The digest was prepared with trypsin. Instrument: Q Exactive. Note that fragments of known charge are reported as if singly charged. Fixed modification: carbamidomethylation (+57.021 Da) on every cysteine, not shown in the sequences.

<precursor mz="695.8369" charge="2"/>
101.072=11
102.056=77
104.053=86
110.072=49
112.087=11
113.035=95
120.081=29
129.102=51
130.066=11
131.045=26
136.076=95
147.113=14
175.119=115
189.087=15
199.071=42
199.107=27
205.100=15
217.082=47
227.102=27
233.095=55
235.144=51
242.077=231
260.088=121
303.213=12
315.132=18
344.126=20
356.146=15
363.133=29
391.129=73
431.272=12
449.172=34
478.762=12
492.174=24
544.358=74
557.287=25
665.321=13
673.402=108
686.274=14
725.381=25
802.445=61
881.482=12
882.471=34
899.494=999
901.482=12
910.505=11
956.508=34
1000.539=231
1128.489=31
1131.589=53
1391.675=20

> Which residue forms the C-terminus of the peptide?
It is arginine (R).

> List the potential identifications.
1) (+43.01)-SEMTPEELQKR (high)

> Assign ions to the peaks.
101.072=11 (immonium Q)
102.056=77 (immonium E)
104.053=86 (immonium M)
110.072=49 (n/a)
112.087=11 (immonium R-17)
113.035=95 (n/a)
120.081=29 (n/a)
129.102=51 (n/a)
130.066=11 (n/a)
131.045=26 (b1)
136.076=95 (n/a)
147.113=14 (n/a)
175.119=115 (y1)
189.087=15 (n/a)
199.071=42 (n/a)
199.107=27 (TP internal)
205.100=15 (MT-28 internal)
217.082=47 (n/a)
227.102=27 (PE internal)
233.095=55 (MT internal)
235.144=51 (n/a)
242.077=231 (b2-18)
260.088=121 (b2)
303.213=12 (y2)
315.132=18 (n/a)
344.126=20 (n/a)
356.146=15 (PEE internal)
363.133=29 (a3)
391.129=73 (b3)
431.272=12 (y3)
449.172=34 (n/a)
478.762=12 (n/a)
492.174=24 (b4)
544.358=74 (y4)
557.287=25 (y9-18^2+)
665.321=13 (n/a)
673.402=108 (y5)
686.274=14 (n/a)
725.381=25 (PEELQK internal)
802.445=61 (y6)
881.482=12 (y7-18)
882.471=34 (y7-17)
899.494=999 (y7)
901.482=12 (n/a)
910.505=11 (n/a)
956.508=34 (n/a)
1000.539=231 (y8)
1128.489=31 (n/a)
1131.589=53 (y9)
1391.675=20 (n/a)

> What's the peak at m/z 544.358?
m/z 544.358 is due to y4, that is, the last 4 residues (LQKR), charge 1+.

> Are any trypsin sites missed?
The number of missed sites is 1: after K10.